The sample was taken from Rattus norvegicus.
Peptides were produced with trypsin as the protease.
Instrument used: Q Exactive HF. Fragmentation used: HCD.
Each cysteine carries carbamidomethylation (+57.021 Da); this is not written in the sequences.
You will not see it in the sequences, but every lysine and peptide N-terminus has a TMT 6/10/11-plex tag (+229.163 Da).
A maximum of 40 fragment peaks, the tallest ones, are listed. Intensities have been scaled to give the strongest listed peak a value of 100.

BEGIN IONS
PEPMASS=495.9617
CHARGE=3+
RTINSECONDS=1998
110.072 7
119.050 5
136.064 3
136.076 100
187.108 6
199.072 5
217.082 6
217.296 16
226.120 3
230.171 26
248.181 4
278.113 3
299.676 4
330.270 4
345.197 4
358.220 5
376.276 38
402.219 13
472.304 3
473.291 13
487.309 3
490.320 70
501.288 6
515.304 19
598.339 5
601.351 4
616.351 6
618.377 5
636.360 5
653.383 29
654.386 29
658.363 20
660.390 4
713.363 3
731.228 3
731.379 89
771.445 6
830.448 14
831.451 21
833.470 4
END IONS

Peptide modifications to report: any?
The answer is no.

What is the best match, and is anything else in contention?
ELADLPQNK - 99%

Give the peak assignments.
230.171 tag ion | 358.220 y4 2+ | 376.276 y1 | 473.291 y2-NH3 | 490.320 y2 | 601.351 y3-NH3 | 618.377 y3 | 658.363 b4 | 771.445 b5
Looks chimeric with: DGLTDVYNK, charge 3, m/z 494.95; its peaks: 402.219 b2 | 515.304 b3 | 616.351 b4 | 653.383 y3 | 731.379 b5 | 830.448 b6